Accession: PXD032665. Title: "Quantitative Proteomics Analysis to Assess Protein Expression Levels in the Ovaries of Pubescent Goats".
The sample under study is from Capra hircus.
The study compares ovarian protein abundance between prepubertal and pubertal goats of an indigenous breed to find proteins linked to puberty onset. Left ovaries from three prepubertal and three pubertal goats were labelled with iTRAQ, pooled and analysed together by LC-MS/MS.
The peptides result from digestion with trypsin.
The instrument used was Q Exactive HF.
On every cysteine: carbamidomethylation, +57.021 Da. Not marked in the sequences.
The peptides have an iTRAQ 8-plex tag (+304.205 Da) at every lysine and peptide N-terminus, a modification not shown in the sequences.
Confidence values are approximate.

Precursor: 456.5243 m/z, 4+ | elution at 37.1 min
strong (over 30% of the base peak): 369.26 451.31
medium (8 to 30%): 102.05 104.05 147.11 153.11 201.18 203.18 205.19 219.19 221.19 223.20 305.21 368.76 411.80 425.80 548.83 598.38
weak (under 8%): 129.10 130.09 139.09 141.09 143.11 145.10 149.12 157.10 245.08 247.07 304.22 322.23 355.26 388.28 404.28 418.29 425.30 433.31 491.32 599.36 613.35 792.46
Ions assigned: 451.31 [y1 +K]; 598.38 [y2 +F]; 369.26 [b1^2 +K]; 425.80 [b2^2 +I]; 491.32 [b3^2 +M]; 548.83 [b4^2 +D]; 613.35 [b5^2 +E]; 433.31 [y1-H2O]; 245.08 [internal DE]; 247.07 [internal MD]; 102.05 [imm(E)]; 104.05 [imm(M)]; 305.21 [cleaved tag]
Interpretation: KIMDEFK
Confidence in the match: 99%
Chemical formula: C62[13C]21H139N18[15N]3O21S; Calculated monoisotopic mass: 1822.0791 Da; Explained intensity: 54%; Bond coverage: 6 of 6; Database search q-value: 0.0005; Stretches of unproven order: none